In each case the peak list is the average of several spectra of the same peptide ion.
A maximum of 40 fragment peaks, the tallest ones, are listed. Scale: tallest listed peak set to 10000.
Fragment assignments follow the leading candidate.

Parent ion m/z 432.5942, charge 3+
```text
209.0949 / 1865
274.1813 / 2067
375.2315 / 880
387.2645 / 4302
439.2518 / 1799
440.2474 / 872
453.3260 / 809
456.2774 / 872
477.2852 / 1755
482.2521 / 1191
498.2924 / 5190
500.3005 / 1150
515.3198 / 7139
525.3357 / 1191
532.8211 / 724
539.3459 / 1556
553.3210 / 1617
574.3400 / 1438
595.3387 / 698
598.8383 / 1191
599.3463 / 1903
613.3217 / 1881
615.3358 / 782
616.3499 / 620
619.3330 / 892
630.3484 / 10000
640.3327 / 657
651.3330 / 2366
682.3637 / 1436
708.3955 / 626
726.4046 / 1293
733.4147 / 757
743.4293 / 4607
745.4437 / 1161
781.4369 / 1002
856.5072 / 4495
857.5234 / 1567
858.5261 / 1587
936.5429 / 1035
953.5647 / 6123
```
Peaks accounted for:
ion	m/z
y2 +VR	274.1813
y3 +I	387.2645
y4 +Q	515.3198
y5 +D	630.3484
y6 +L	743.4293
y7 +L	856.5072
y8 +P	953.5647
y8(2+)	477.2852
y10(2+) +DK	598.8383
b4	440.2474
b5 +L	553.3210
b7 +LD	781.4369
y4-NH3	498.2924
y5-NH3	613.3217
y6-NH3	726.4046
y8-NH3	936.5429
y9-NH3(2+)	532.8211
a5	525.3357
PLLD internal	439.2518
y7 M+1	857.5234
y7 M+2	858.5261
Likeliest peptide: VDKPLLDQIVR
Est. probability: 99%
Modifications: none | Chemical formula: C58H102N16O17 | Calculated mass: 1294.7609 Da | Residues the ladder does not order: D2-K3, V10-R11

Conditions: This one is from Zea mays. Peptide fragmentation: CID.